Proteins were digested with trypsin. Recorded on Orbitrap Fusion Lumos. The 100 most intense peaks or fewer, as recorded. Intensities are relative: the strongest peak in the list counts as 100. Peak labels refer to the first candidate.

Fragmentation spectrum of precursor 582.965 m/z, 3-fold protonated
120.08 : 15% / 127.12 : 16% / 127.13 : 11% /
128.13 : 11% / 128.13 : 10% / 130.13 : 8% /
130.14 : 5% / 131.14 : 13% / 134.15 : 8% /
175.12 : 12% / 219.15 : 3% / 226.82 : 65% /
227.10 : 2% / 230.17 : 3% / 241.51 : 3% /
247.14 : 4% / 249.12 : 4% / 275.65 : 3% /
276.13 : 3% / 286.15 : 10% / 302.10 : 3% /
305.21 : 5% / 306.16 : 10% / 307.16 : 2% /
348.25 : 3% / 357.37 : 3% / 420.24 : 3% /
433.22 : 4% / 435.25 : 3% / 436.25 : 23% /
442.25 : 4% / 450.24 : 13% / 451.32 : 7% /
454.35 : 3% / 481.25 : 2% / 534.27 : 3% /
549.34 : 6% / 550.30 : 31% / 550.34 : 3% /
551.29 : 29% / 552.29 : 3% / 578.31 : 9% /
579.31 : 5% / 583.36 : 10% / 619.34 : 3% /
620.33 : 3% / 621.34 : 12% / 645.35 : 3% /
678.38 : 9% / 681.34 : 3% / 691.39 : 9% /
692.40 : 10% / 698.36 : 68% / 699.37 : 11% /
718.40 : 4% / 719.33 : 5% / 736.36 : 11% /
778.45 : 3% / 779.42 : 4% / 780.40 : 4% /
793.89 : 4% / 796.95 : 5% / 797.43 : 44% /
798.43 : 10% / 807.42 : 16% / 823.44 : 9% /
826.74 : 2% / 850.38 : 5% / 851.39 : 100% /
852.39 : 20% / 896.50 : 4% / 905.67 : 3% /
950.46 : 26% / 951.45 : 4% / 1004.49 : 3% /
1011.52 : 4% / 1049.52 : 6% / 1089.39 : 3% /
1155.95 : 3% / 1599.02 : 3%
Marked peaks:
| m/z | ion |
|---|---|
| 851.39 | b5 |
| 698.36 | y5 |
| 797.43 | y6 |
| 550.30 | b2 |
| 551.29 | y4 |
| 950.46 | b6 |
| 436.25 | b1 |
| 852.39 | b5 isotope |
| 127.12 | reporter ion |
| 120.08 | imm(F) |
| 131.14 | reporter ion |
| 450.24 | y3 |
| 621.34 | b3 |
| 175.12 | y1 |
| 699.37 | y5 isotope |
| 127.13 | reporter ion |
| 128.13 | reporter ion |
| 736.36 | b4 |
| 128.13 | reporter ion |
| 286.15 | y2-NH3 |
| 798.43 | y6 isotope |
| 134.15 | reporter ion |
| 130.13 | reporter ion |
| 1049.52 | b7 |
| 719.33 | b4-NH3 |
| 305.21 | cleaved tag |
| 130.14 | reporter ion |
| 951.45 | b6 isotope |
| 1011.52 | y8 |
| 249.12 | internal FT |
| 433.22 | y3-NH3 |
| 779.42 | y6-H2O |
| 780.40 | y6-NH3 |
| 247.14 | internal VF |
| 896.50 | y7 |
| 276.13 | internal FQ |
| 681.34 | y5-NH3 |
| 219.15 | internal VF-CO |
| 552.29 | y4 isotope |
| 534.27 | y4-NH3 |
| 302.10 | internal ADD |
Suggested sequence: [+304.2071]-MNADDVVFTFQR
Certainty: 99%
Could also be: none close
Mods: a TMTpro tag on the N-terminus | Chemical formula: C71[13C]7H120N18[15N]2O23S | Monoisotopic mass: 1745.8731 Da | Explained intensity: 70% | Precursor neutral mass: 1745.873 Da